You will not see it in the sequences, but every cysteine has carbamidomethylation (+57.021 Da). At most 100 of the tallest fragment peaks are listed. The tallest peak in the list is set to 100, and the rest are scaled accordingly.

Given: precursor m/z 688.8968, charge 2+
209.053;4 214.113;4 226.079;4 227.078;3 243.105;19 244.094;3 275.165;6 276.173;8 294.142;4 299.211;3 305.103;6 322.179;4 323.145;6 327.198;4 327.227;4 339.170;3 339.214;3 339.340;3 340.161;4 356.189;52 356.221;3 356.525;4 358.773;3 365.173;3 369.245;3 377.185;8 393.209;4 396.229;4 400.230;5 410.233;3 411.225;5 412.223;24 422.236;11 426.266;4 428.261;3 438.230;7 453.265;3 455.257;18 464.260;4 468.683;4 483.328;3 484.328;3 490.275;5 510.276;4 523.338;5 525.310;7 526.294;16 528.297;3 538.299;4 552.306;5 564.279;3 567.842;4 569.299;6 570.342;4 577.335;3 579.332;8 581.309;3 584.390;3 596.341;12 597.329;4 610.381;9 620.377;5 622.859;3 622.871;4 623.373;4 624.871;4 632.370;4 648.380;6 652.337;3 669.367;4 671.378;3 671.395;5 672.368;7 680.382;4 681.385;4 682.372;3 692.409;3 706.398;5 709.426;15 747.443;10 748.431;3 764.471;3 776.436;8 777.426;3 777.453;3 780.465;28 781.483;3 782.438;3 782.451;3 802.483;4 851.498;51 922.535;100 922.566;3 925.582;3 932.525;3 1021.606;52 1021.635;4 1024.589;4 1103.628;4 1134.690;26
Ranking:
1. NQLVAAALALHQK, probability 99%
PTMs: none
Theoretical neutral mass: 1375.7936 Da
Mass error: -10.6 ppm
Explained intensity: 59%
Cleavages seen: 10 of 12
Specificity: one end was not made by the enzyme
Peak annotations: 275.165: y2, 412.223: y3, 525.310: y4, 596.341: y5, 709.426: y6, 780.465: y7, 851.498: y8, 922.535: y9, 1021.606: y10, 1134.690: y11, 567.842: y11 2+, 243.105: b2, 356.189: b3, 455.257: b4, 526.294: b5, 597.329: b6, 692.409: y6-NH3, 453.265: y9-NH3 2+, 623.373: y12-NH3 2+, 226.079: b2-NH3, 438.230: b4-NH3, 680.382: parent-NH3 2+, 327.198: internal AAAL, 369.245: internal ALAL

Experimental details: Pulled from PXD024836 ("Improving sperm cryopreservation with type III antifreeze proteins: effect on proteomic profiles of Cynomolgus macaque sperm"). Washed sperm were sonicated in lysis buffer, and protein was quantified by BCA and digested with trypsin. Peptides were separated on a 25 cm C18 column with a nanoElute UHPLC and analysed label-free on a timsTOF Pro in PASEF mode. The sample: organism: Macaca fascicularis; material: sperm. Enzymatic digestion was performed using trypsin. Spectra from timsTOF Pro.